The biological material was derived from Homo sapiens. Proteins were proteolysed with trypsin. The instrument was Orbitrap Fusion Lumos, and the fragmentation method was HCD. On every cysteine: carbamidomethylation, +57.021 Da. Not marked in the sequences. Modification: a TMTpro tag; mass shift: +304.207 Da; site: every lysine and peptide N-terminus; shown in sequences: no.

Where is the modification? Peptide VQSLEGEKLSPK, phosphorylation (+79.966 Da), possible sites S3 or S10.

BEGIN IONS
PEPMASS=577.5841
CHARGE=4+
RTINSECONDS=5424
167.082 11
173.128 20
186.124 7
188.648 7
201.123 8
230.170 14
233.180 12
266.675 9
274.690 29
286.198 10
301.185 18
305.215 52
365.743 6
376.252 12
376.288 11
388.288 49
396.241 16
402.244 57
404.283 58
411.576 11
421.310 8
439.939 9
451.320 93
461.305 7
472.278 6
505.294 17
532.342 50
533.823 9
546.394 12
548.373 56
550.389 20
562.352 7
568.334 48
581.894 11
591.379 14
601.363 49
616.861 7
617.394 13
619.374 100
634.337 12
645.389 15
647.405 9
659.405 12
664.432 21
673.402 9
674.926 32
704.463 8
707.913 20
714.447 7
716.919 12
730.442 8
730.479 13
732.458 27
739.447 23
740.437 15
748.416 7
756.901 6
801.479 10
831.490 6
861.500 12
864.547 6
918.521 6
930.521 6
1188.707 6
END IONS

Fits S10, not S3: b3 at 619.374, b4 at 732.458 and b8++ at 740.437. So it is S10: VQSLEGEKLS[+79.9663]PK.

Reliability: 0.99
Matched peaks:
619.374 b3
451.320 y1
404.283 b1
548.373 y2
305.215 whole tag
532.342 b2
601.363 b3-H2O
674.926 y7-H3PO4++
274.690 y2++
732.458 b4
739.447 y8-H3PO4++
173.128 internal-SL-CO
740.437 b8++
591.379 a3
730.479 y4-H3PO4
617.394 y3-H3PO4
861.500 b5
546.394 internal-KL
376.288 a1
581.894 y5-H3PO4++
704.463 a4
201.123 internal-SL
562.352 internal-EK
748.416 internal-EGEK
714.447 b4-H2O
365.743 y4-H3PO4++
831.490 b10-H3PO4++
918.521 b6